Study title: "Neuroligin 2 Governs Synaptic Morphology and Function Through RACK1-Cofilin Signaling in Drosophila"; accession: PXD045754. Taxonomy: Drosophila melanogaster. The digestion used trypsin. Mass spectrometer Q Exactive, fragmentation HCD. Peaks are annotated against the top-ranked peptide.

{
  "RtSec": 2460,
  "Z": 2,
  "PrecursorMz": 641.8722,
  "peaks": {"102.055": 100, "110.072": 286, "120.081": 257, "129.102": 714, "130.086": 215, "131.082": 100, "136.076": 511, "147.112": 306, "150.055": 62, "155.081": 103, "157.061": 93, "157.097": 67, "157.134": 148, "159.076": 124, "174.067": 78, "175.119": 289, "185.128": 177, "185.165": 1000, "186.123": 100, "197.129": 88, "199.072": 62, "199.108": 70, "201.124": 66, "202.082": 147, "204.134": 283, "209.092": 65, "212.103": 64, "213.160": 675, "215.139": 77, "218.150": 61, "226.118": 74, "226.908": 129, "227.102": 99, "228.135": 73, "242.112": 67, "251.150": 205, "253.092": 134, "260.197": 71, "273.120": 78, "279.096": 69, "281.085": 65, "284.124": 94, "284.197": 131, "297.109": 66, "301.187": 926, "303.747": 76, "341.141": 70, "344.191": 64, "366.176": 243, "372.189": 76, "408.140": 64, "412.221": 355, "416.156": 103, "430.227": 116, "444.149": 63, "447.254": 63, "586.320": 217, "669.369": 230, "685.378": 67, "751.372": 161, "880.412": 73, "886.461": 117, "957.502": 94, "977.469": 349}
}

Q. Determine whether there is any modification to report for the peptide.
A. No modifications to list.

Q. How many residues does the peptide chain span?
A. 13 residues long.

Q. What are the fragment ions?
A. 147.112 y1, 204.134 y2, 301.187 y3, 430.227 y4, 586.320 y6, 685.378 y7, 886.461 y9, 957.502 y10, 213.160 b2, 129.102 y1-H2O, 130.086 y1-NH3, 186.123 y2-H2O, 412.221 y4-H2O, 185.165 a2, 273.120 int. ASN, 284.124 int. EPG, 284.197 int. VIA, 372.189 int. ASNV, 102.055 immonium E

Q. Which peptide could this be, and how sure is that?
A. LVIASNVGVEPGK 99%